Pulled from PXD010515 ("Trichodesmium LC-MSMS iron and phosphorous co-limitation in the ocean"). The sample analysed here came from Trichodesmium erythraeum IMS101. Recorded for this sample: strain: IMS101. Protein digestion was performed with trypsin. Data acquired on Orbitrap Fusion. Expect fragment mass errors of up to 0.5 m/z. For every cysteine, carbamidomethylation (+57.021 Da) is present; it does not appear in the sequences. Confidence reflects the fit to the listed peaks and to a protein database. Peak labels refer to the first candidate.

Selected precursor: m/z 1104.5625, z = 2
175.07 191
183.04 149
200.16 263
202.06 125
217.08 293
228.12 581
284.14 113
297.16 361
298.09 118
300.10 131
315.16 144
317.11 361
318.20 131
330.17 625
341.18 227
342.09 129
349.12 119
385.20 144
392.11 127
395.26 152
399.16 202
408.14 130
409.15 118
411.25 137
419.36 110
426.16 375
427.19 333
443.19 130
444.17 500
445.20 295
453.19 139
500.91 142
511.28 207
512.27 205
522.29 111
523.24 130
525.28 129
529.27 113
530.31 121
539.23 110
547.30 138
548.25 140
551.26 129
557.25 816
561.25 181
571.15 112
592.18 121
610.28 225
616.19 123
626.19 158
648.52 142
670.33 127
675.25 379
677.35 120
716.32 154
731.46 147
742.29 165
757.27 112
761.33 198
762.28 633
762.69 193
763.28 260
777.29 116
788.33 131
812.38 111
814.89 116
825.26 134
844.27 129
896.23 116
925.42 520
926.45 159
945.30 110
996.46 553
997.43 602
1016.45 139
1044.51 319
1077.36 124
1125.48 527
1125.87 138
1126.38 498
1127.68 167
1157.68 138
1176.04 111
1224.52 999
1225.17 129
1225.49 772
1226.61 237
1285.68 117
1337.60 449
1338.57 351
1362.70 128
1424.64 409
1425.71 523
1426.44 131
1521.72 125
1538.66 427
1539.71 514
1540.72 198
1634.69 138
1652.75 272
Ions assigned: y1 +R (175.07), y3 +AA (317.11), y5 +TE (547.30), y6 +Q (675.25), y7 +S (762.28), y8 +Y (925.42), y9 +A (996.46), y10 +E (1125.48), y11 +V (1224.52), y12 +I (1337.60), y13 +S (1424.64), y14 +N (1538.66), b2 +NI (228.12), b3 +S (315.16), b4 +E (444.17), b5 +L (557.25), b6 +I (670.33), y3-17 (300.10), b3-18 (297.16), b4-18 (426.16), b5-18 (539.23), a2 (200.16), a5 (529.27), y8 13C (926.45), y12 13C (1338.57)
Proposed sequence: NISELINSIVEAYSQTEAAR
P(correct): 99%
Mass error: +1.6 ppm
Explained intensity: 40%
Backbone bonds with an ion: 16 of 19
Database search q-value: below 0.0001
Protein: UPF0182 protein Tery_4385 (Tery_4385, Q10WK0)
Taxon: Trichodesmium erythraeum
Measured neutral mass: 2207.110 Da
Stretches of unproven order: N1-I2, T16-E17